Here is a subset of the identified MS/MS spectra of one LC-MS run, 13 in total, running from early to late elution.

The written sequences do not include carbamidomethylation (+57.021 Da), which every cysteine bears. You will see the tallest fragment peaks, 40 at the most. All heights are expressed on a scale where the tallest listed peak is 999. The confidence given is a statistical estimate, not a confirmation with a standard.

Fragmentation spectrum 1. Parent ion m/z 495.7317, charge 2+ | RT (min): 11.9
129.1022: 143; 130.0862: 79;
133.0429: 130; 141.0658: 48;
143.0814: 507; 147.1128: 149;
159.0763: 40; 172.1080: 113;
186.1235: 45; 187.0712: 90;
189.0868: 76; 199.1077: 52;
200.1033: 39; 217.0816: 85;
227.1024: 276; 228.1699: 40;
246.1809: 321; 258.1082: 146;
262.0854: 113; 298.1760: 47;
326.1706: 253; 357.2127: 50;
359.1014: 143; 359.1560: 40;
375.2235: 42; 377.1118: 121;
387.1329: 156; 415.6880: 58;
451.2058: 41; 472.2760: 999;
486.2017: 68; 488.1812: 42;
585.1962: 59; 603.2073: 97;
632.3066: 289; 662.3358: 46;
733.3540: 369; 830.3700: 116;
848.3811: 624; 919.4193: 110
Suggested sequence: AADTCPEVK - near certain, 99%
Monoisotopic mass: 989.4488 Da; Precursor mass error: +0.1 ppm; Share of listed intensity explained: 92%
Assigned peaks: {"y4": 472.2760, "y7": 848.3811, "b2": 143.0814, "y6": 733.3540, "y2": 246.1809, "y5": 632.3066, "internal PE": 227.1024, "internal PEV": 326.1706, "internal CPE": 387.1329, "y1": 147.1128, "b3": 258.1082, "y1-18": 129.1022, "internal DTC-18": 359.1014, "immonium C(cam)": 133.0429, "internal DTC": 377.1118, "y7-18": 830.3700, "internal TC": 262.0854, "y8": 919.4193, "internal AD": 187.0712, "internal DT": 217.0816, "y1-17": 130.0862, "internal DT-28": 189.0868, "internal CPEV": 486.2017, "y7-18^2": 415.6880, "internal PE-28": 199.1077, "y3-18": 357.2127, "y3": 375.2235, "internal TCPE": 488.1812, "y8-18^2": 451.2058, "internal AD-28": 159.0763, "y2-18": 228.1699, "b4": 359.1560}

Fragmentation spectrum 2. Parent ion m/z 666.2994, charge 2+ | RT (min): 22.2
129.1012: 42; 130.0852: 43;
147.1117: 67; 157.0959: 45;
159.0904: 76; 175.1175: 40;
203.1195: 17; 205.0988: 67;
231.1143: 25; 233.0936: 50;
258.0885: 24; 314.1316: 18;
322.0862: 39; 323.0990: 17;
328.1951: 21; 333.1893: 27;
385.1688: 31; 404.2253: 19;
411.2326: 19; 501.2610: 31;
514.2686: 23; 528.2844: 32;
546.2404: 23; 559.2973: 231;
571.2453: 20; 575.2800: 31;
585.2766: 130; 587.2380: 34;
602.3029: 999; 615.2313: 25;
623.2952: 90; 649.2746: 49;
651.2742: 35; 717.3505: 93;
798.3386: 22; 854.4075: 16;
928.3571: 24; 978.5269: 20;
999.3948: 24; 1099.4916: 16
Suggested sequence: TMMNHPTDAWK - near certain, 99%
Monoisotopic mass: 1330.5798 Da; Precursor mass error: +3.3 ppm; Share of listed intensity explained: 26%; Protein match: Clathrin heavy chain 1 (CLTC, Q00610); Organism: Homo sapiens
Assigned peaks: {"y6": 717.3505, "immonium W": 159.0904, "y1": 147.1117, "a2": 205.0988, "b2": 233.0936, "y1-17": 130.0852, "y1-18": 129.1012, "a5": 587.2380, "internal PTDA": 385.1688, "y2": 333.1893, "b5": 615.2313, "b8": 928.3571, "b9": 999.3948, "internal PTDAW": 571.2453, "y3": 404.2253, "internal PTD": 314.1316, "y7": 854.4075, "y9": 1099.4916}

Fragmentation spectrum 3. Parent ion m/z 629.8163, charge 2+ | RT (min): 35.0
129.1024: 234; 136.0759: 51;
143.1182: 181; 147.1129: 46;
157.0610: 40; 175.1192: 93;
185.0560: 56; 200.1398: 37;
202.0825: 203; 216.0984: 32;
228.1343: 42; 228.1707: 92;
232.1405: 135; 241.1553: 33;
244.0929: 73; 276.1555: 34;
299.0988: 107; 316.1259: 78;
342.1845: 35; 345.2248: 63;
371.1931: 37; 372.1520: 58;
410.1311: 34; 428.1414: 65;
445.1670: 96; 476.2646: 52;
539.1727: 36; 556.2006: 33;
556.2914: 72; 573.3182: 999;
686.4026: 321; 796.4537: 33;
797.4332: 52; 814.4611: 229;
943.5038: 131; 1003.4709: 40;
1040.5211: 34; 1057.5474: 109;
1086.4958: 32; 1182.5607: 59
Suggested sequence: SNNEQLPMLGR - near certain, 99%
Monoisotopic mass: 1257.6136 Da; Precursor mass error: +3.6 ppm; Share of listed intensity explained: 76%; Protein match: HLA class II histocompatibility antigen gamma chain (CD74, P04233); Organism: Homo sapiens
Assigned peaks: {"y5": 573.3182, "y6": 686.4026, "y7": 814.4611, "b2": 202.0825, "y2": 232.1405, "y8": 943.5038, "y9": 1057.5474, "b3-17": 299.0988, "b4": 445.1670, "y1": 175.1192, "b3": 316.1259, "internal NE": 244.0929, "y5-17": 556.2914, "b4-17": 428.1414, "y3": 345.2248, "internal NEQ": 372.1520, "b2-17": 185.0560, "y7-17": 797.4332, "y4": 476.2646, "internal EQL": 371.1931, "internal LPM": 342.1845, "y9-17": 1040.5211, "b5-17": 556.2006, "internal NE-28": 216.0984}

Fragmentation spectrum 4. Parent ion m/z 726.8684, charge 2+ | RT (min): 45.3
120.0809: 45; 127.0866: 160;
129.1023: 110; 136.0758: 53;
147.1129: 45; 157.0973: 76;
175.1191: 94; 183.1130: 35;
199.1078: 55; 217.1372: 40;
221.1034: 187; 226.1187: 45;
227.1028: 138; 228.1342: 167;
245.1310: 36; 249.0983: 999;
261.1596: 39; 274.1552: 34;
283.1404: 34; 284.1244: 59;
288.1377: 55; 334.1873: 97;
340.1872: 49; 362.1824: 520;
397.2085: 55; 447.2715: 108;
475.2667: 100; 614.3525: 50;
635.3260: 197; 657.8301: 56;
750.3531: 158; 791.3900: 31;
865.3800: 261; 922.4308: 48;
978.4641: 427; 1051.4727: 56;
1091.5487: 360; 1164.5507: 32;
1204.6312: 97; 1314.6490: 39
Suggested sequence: [Gln->pyro-Glu]-QHIIIDDAQNFR - near certain, 99%
Monoisotopic mass: 1451.7157 Da; Precursor mass error: +4.5 ppm; Share of listed intensity explained: 70%; Protein match: Schlafen family member 5 (SLFN5, Q08AF3); Organism: Homo sapiens
Assigned peaks: {"b2": 249.0983, "b3": 362.1824, "y8": 978.4641, "y9": 1091.5487, "y7": 865.3800, "y5": 635.3260, "a2": 221.1034, "y6": 750.3531, "a4": 447.2715, "b4": 475.2667, "a3": 334.1873, "y10": 1204.6312, "y1": 175.1191, "immonium F": 120.0809}

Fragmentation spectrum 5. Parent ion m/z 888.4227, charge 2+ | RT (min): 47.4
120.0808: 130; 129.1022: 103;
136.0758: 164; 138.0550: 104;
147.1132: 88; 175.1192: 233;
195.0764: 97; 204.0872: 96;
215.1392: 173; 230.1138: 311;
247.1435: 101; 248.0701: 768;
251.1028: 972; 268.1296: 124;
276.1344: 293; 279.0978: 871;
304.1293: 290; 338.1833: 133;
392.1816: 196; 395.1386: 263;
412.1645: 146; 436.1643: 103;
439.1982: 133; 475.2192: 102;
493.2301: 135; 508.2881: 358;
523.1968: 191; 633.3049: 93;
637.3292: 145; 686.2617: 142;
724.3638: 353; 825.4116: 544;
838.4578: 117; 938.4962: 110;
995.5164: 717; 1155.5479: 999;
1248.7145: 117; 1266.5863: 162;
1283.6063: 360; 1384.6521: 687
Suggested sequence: DYITQCGLTSEGIYR - very likely, 90%
Monoisotopic mass: 1774.8196 Da; Precursor mass error: +6.3 ppm; Share of listed intensity explained: 70%; Protein match: Arf-GAP with Rho-GAP domain, ANK repeat and PH domain-containing protein 1 (ARAP1, Q96P48); Organism: Homo sapiens
Assigned peaks: {"y10": 1155.5479, "a2": 251.1028, "b2": 279.0978, "y9": 995.5164, "y12": 1384.6521, "y7": 825.4116, "y11": 1283.6063, "y4": 508.2881, "y6": 724.3638, "internal TQ": 230.1138, "y1": 175.1192, "b3": 392.1816, "internal IT": 215.1392, "immonium Y": 136.0758, "y11-17": 1266.5863, "y5": 637.3292, "b4": 493.2301, "y2": 338.1833, "y8": 938.4962, "b4-18": 475.2192, "y11-18^2": 633.3049}

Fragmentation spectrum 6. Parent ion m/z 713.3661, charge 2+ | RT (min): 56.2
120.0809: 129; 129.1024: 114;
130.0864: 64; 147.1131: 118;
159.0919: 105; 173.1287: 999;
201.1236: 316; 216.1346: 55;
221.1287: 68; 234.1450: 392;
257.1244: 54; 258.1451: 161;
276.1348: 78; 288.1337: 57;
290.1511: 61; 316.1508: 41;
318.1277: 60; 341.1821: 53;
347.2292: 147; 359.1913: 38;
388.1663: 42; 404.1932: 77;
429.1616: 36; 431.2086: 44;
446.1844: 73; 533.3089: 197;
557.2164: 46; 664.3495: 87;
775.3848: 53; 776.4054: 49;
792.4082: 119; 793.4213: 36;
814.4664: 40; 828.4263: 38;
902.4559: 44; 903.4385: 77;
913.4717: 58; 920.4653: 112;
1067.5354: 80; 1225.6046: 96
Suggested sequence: SLGTFQQMWISK - near certain, 99%
Monoisotopic mass: 1424.7122 Da; Precursor mass error: +3.8 ppm; Share of listed intensity explained: 88%
Assigned peaks: {"a2": 173.1287, "y2": 234.1450, "b2": 201.1236, "y4": 533.3089, "b3": 258.1451, "y3": 347.2292, "immonium F": 120.0809, "y6": 792.4082, "y1": 147.1131, "y1-18": 129.1024, "y7": 920.4653, "immonium W": 159.0919, "y10": 1225.6046, "y5": 664.3495, "y8": 1067.5354, "internal FQ": 276.1348, "internal FQQ": 404.1932, "y7-17": 903.4385, "internal QMW": 446.1844, "y1-17": 130.0864, "internal MW": 318.1277, "y2-18": 216.1346, "internal QQ": 257.1244, "b4-18": 341.1821, "y6-17": 775.3848, "internal MWI": 431.2086, "y7-18": 902.4559, "internal QQM": 388.1663, "b4": 359.1913}

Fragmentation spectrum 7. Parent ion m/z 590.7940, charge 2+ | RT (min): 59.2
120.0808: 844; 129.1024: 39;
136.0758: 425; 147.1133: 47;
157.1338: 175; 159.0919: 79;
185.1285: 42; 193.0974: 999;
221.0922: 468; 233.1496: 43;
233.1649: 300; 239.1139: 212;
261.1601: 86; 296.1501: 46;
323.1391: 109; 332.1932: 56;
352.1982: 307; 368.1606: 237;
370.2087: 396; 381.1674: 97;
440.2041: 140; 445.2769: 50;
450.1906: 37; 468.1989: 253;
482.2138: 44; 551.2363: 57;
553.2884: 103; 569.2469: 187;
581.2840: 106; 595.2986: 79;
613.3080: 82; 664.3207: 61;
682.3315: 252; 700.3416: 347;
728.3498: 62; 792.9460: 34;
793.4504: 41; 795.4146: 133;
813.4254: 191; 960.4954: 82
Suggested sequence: GYFLSGWHTI - near certain, 99%
Monoisotopic mass: 1179.5713 Da; Precursor mass error: +1.8 ppm; Share of listed intensity explained: 81%; Protein match: Ficolin-1 (FCN1, O00602); Organism: Homo sapiens
Assigned peaks: {"a2": 193.0974, "immonium F": 120.0808, "b2": 221.0922, "immonium Y": 136.0758, "y3": 370.2087, "y6": 700.3416, "y3-18": 352.1982, "internal FL-28": 233.1649, "internal SGWH": 468.1989, "y6-18": 682.3315, "b3": 368.1606, "internal HT": 239.1139, "y7": 813.4254, "y7-18": 795.4146, "internal GWH": 381.1674, "internal FL": 261.1601, "y5": 613.3080, "y8": 960.4954, "immonium W": 159.0919, "y5-18": 595.2986, "internal GWHT": 482.2138, "y2": 233.1496}

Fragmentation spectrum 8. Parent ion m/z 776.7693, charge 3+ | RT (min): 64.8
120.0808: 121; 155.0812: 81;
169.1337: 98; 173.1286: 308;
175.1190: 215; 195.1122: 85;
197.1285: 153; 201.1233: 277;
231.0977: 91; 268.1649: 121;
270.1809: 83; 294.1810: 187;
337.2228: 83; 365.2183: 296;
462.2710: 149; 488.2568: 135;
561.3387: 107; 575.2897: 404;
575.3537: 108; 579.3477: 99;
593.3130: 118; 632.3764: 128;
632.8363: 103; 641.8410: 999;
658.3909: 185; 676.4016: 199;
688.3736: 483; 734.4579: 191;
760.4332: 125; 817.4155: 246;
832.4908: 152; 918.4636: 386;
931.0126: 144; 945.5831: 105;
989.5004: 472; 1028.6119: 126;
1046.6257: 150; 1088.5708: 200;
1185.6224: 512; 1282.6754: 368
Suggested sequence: SLLGPPPGLLTPPVATELSQNAR - near certain, 99%
Monoisotopic mass: 2327.2849 Da; Precursor mass error: +0.5 ppm; Share of listed intensity explained: 86%; Protein match: Cell cycle and apoptosis regulator protein 2 (CCAR2, Q8N163); Organism: Homo sapiens
Assigned peaks: {"y12^2": 641.8410, "y11": 1185.6224, "y6": 688.3736, "y9": 989.5004, "y5": 575.2897, "y8": 918.4636, "y12": 1282.6754, "a2": 173.1286, "internal LGPP": 365.2183, "b2": 201.1233, "y7": 817.4155, "y1": 175.1190, "y10": 1088.5708, "internal PPV": 294.1810, "internal PV": 197.1285, "b9": 832.4908, "b11": 1046.6257, "internal PPPGL": 462.2710, "y18^2": 931.0126, "y4": 488.2568, "b11-18": 1028.6119, "internal LGP": 268.1649, "y11^2": 593.3130, "internal PPPGLL": 575.3537, "b10": 945.5831, "y12-18^2": 632.8363, "internal PPGLLT": 579.3477, "internal PV-28": 169.1337, "internal TE": 231.0977, "internal PP": 195.1122, "internal GP": 155.0812}

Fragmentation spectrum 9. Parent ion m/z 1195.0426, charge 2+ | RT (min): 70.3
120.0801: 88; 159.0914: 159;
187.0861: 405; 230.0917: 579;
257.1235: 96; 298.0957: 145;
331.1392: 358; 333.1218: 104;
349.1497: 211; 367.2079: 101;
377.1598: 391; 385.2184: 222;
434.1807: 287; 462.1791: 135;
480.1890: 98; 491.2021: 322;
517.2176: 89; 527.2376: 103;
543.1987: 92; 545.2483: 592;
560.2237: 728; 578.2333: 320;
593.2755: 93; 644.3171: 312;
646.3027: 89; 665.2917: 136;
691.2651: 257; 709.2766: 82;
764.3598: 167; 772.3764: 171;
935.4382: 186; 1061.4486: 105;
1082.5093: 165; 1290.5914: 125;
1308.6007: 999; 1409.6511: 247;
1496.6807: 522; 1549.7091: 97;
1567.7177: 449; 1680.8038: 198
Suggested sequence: [Carbamyl]-WFGGSMLASTPEFYQVCHTK - near certain, 99%
Monoisotopic mass: 2388.0667 Da; Precursor mass error: +1.6 ppm; Share of listed intensity explained: 84%; Protein match: Actin-related protein 3 (ACTR3, P61158); Organism: Homo sapiens
Assigned peaks: {"y10": 1308.6007, "b5-18": 560.2237, "y4": 545.2483, "b1": 230.0917, "y12": 1496.6807, "y13": 1567.7177, "b2": 377.1598, "b4": 491.2021, "b5": 578.2333, "y5": 644.3171, "b3": 434.1807, "b6-18": 691.2651, "y11": 1409.6511, "y3": 385.2184, "internal FGGS": 349.1497, "y14": 1680.8038, "y7": 935.4382, "y6": 772.3764, "internal PEFYQV": 764.3598, "y8": 1082.5093, "immonium W": 159.0914, "internal CH": 298.0957, "internal PEFYQ": 665.2917, "y10-18": 1290.5914, "internal GGSM": 333.1218, "y4-18": 527.2376, "y3-18": 367.2079, "y13-18": 1549.7091, "immonium F": 120.0801, "b6": 709.2766}

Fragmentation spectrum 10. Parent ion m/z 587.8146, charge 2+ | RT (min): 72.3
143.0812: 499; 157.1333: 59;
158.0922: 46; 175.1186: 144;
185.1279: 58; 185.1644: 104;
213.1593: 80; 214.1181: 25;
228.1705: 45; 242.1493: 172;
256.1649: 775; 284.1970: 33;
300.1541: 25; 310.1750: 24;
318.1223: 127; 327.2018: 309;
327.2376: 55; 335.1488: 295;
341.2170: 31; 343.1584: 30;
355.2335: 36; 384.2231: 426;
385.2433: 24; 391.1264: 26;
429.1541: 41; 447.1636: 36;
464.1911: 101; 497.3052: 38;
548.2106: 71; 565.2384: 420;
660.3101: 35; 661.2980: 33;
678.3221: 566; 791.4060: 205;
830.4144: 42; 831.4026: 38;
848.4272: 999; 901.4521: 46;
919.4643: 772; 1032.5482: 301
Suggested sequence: [Carbamyl]-VLAGLLTECR - near certain, 99%
Monoisotopic mass: 1173.6176 Da; Precursor mass error: -2.5 ppm; Share of listed intensity explained: 94%; Protein match: Tumor necrosis factor alpha-induced protein 8-like protein 2 (TNFAIP8L2, Q6P589); Organism: Homo sapiens
Assigned peaks: {"y7": 848.4272, "b2": 256.1649, "y8": 919.4643, "y5": 678.3221, "b1": 143.0812, "b4": 384.2231, "y4": 565.2384, "b3": 327.2018, "y9": 1032.5482, "y2": 335.1488, "y6": 791.4060, "internal LAG": 242.1493, "y1": 175.1186, "y2-17": 318.1223, "y3": 464.1911, "y4-17": 548.2106, "internal LA-28": 157.1333, "internal LA": 185.1279, "y1-17": 158.0922, "y8-18": 901.4521, "a2": 228.1705, "y7-18": 830.4144, "b5": 497.3052, "y7-17": 831.4026, "y3-17": 447.1636, "internal LAGL": 355.2335, "y5-18": 660.3101, "internal GLL": 284.1970, "y5-17": 661.2980, "internal TEC": 391.1264, "internal GLLT": 385.2433}

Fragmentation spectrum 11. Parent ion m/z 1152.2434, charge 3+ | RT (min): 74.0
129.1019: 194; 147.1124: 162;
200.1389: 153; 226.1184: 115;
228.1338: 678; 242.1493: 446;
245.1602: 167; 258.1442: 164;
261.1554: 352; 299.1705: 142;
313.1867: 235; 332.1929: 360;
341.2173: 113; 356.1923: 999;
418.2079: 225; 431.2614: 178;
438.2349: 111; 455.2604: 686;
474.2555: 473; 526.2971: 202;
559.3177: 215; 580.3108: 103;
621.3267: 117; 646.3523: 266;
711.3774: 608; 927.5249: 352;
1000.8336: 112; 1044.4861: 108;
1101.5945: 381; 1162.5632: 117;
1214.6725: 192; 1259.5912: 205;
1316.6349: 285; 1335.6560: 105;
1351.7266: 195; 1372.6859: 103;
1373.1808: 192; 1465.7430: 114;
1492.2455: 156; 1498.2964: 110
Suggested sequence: [Carbamyl]-ALQVANAIIGHYDCTYGGGVHLSSPLASGAVANK - near certain, 99%
Monoisotopic mass: 3453.7099 Da; Precursor mass error: -0.5 ppm; Share of listed intensity explained: 73%; Protein match: Cytochrome b-c1 complex subunit 1, mitochondrial (UQCRC1, P31930); Organism: Homo sapiens
Assigned peaks: {"b3": 356.1923, "b4": 455.2604, "b2": 228.1338, "b7": 711.3774, "internal LQ": 242.1493, "y12": 1101.5945, "y3": 332.1929, "y10": 927.5249, "y2": 261.1554, "y7": 646.3523, "y6": 559.3177, "y25^2": 1259.5912, "b5": 526.2971, "y14": 1351.7266, "y1-18": 129.1019, "y13": 1214.6725, "y27^2 M+1": 1373.1808, "y4": 431.2614, "y1": 147.1124, "a2": 200.1389, "internal QVA": 299.1705, "internal LQV": 341.2173, "b4-17": 438.2349, "y27^2": 1372.6859}

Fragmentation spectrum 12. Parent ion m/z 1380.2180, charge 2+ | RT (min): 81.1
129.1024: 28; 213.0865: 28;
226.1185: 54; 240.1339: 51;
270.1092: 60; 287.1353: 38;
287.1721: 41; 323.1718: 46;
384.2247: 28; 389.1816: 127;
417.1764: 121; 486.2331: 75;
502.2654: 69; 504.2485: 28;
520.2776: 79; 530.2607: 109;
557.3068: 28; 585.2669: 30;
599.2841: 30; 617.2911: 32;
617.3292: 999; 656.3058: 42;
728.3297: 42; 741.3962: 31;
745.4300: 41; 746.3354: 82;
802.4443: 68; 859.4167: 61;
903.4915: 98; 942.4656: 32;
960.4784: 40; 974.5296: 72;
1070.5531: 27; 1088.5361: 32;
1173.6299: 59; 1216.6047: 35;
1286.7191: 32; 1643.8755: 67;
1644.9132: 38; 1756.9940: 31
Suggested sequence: ASVPDGFLSELTQQLAQATGKPPQYI - very likely, 85%
Monoisotopic mass: 2758.4178 Da; Precursor mass error: +1.3 ppm; Share of listed intensity explained: 79%; Protein match: Macrophage migration inhibitory factor (MIF, P14174); Organism: Homo sapiens
Assigned peaks: {"y5": 617.3292, "internal PQY": 389.1816, "internal PDGF": 417.1764, "internal PDGFL": 530.2607, "y8": 903.4915, "y4": 520.2776, "internal PPQY": 486.2331, "y9": 974.5296, "y4-18": 502.2654, "y7": 802.4443, "y15": 1643.8755, "internal PDG": 270.1092, "y11": 1173.6299, "internal PQ": 226.1185, "b3-18": 240.1339, "internal PPQ": 323.1718, "b7-18": 656.3058, "internal TGK": 287.1721, "y6": 745.4300, "internal PDGFLS": 617.2911, "y12": 1286.7191, "internal LAQA": 384.2247, "internal PD": 213.0865}

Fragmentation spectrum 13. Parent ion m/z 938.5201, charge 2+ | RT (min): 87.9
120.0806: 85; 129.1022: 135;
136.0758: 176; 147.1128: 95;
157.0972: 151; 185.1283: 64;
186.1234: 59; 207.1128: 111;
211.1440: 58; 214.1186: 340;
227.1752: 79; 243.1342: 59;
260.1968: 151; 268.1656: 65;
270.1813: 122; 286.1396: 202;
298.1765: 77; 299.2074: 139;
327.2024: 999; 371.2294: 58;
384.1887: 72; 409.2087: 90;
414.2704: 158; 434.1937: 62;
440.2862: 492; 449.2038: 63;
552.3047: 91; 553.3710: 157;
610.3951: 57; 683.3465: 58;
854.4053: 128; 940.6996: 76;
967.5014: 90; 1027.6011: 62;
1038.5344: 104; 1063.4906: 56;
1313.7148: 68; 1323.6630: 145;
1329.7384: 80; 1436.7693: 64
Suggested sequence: [Carbamyl]-GLILLGEVALGNMYELK - near certain, 99%
Monoisotopic mass: 1875.0176 Da; Precursor mass error: +4.3 ppm; Share of listed intensity explained: 72%; Protein match: Poly [ADP-ribose] polymerase 1 (PARP1, P09874); Organism: Homo sapiens
Assigned peaks: {"b3": 327.2024, "b4": 440.2862, "b2": 214.1186, "internal GEV": 286.1396, "immonium Y": 136.0758, "b5": 553.3710, "y2": 260.1968, "y12": 1323.6630, "a3": 299.2074, "y1-18": 129.1022, "y7": 854.4053, "y9": 1038.5344, "y1": 147.1128, "y4": 552.3047, "y8": 967.5014, "internal LI": 227.1752, "internal AL": 185.1283, "internal EL": 243.1342, "a2": 186.1234, "y3-18": 371.2294, "y5": 683.3465, "b6": 610.3951}

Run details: Taxonomy: Homo sapiens. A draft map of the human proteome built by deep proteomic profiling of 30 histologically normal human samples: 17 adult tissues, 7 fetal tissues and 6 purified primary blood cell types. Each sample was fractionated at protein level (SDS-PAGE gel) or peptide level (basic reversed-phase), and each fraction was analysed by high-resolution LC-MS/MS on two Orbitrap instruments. Conditions of this sample: clinical group: histologically normal; time: adult; material: monocytes; extract: basic reversed-phase peptide fractionation; method: basic reversed-phase fractionation, LTQ Orbitrap Elite; fraction: 05. Fragment ions were generated by HCD.